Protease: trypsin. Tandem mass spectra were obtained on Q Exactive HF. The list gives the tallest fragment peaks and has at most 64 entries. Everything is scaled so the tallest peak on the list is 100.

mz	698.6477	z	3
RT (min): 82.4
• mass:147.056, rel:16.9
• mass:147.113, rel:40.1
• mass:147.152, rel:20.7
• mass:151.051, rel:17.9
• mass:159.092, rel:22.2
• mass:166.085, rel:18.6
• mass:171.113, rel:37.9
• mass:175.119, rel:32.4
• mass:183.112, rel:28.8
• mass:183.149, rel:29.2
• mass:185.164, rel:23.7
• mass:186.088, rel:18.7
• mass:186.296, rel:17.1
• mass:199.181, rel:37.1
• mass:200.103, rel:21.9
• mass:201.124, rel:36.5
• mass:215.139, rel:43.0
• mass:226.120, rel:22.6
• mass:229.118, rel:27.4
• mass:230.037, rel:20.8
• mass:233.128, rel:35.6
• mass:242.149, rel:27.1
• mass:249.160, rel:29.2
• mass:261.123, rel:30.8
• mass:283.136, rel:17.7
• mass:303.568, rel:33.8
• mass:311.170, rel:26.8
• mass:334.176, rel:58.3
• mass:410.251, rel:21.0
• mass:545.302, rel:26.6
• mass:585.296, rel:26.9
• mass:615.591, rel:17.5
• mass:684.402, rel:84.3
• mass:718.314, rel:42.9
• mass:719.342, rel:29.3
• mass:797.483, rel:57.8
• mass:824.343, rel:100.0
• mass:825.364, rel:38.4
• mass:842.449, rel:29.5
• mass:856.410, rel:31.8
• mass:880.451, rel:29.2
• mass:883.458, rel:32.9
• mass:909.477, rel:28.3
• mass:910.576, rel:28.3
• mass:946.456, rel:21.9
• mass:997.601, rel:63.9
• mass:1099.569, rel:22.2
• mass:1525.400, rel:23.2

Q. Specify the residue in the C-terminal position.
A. Arginine, written R.

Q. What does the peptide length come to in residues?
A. It has 17 residues.

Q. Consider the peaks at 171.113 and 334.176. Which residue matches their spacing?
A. The residue mass of tyrosine (Y) is 163.063, which matches the gap of 163.063.

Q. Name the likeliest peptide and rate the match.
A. LGYIPDWDDYHC[Propionamide]VAAER
Confidence: high, 99%

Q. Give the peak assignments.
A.
- imm(W), 159.092
- b2, 171.113
- y1, 175.119
- int(VAA), 242.149
- b3, 334.176
- y5, 545.302
- y11^2, 718.314
- y6, 719.342
- y13^2, 824.343
- y7, 856.410
Likely also present: VTAQSIIPGILER (2+, m/z 698.91): b2 201.124, y6 684.402, y7 797.483, y8 910.576, y9 997.601